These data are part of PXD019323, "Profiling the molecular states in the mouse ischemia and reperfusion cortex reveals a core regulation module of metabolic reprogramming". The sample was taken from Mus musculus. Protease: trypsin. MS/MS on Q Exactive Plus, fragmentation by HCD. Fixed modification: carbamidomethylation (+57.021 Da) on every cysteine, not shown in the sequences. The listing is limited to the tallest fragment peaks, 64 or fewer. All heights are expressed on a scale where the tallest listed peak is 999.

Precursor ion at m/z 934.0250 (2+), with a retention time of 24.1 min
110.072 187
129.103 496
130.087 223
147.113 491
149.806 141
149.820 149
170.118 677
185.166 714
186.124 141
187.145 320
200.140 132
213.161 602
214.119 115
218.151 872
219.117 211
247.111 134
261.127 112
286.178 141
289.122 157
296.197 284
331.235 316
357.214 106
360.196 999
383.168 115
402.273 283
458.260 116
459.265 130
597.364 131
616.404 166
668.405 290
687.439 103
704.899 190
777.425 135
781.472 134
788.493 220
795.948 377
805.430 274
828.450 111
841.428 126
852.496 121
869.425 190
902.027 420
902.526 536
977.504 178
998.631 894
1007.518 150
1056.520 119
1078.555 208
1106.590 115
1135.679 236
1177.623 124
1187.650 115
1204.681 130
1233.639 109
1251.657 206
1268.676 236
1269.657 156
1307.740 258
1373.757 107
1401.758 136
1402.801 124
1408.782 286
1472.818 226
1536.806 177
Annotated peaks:
mz,ion
147.113,y1+
218.151,y2+
331.235,y3+
402.273,y4+
616.404,y5+
687.439,y6+
788.493,y7+
998.631,y9+
1135.679,y10+
1307.740,y12+
1408.782,y13+
704.899,y13++
213.161,b2+
360.196,b3+
459.265,b4+
869.425,b8+
1251.657,b12+
1536.806,b14+
129.103,y1-H2O+
130.087,y1-NH3+
200.140,y2-H2O+
296.197,b3-CH4SO+
1187.650,b12-CH4SO+
1233.639,b12-H2O+
1472.818,b14-CH4SO+
185.166,a2+
841.428,a8+
902.027,prec-CH4SO++
219.117,int M[Oxidation]V-CO
247.111,int M[Oxidation]V
261.127,int IM[Oxidation]
286.178,int AK[hydroxyisobutyryl]
357.214,int AK[hydroxyisobutyryl]A
458.260,int TAK[hydroxyisobutyryl]A
597.364,int PITAK[hydroxyisobutyryl]
668.405,int PITAK[hydroxyisobutyryl]A
110.072,immonium H
902.526,prec-CH4SO++ isotope
Possible identities:
1) VIM[Oxidation]VTGDHPITAK[hydroxyisobutyryl]AIAK [probable, 90%]
Chemical formula: C83H143N21O25S
Calculated mass: 1866.0285 Da
Matched intensity: 71%
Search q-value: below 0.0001
Observed mass: 1866.035 Da